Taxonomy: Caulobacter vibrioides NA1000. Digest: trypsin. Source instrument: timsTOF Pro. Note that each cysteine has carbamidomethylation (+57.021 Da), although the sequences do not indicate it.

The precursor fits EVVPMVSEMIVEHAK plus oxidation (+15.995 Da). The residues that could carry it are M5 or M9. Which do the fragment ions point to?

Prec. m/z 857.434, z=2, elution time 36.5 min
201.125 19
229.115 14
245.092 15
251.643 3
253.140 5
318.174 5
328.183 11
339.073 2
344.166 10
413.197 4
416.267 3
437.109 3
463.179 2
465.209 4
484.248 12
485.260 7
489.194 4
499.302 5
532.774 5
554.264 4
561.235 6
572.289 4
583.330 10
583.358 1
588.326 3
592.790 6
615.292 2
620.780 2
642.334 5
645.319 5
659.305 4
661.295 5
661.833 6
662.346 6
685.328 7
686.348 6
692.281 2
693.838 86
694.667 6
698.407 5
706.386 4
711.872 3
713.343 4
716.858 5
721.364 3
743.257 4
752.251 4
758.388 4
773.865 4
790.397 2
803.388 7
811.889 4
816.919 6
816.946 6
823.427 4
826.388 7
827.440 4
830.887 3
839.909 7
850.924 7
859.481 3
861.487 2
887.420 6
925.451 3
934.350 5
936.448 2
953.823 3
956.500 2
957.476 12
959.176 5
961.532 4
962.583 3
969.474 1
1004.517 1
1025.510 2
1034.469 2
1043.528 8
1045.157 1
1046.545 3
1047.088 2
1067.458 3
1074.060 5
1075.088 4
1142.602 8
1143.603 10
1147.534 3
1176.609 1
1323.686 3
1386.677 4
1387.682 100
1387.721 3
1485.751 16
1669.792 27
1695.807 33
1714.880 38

The assignment to M5 agrees with b8 at 887.420, y9 at 1043.528 and y10 at 1142.602, while the assignment to M9 does not. The modified residue is M5: EVVPM[Oxidation]VSEMIVEHAK.

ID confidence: 0.99
Marked peaks: 484.248 is y4; 583.330 is y5; 827.440 is y7; 956.500 is y8; 1043.528 is y9; 1142.602 is y10; 645.319 is y11++; 1386.677 is y12; 693.838 is y12++; 1485.751 is y13; 229.115 is b2; 328.183 is b3; 758.388 is b7; 887.420 is b8; 1025.510 is y9-H2O; 685.328 is y12-NH3++; 554.264 is b5-H2O; 823.427 is b8-CH4SO; 201.125 is a2; 344.166 is internal VPM[Oxidation]; 1143.603 is y10 isotope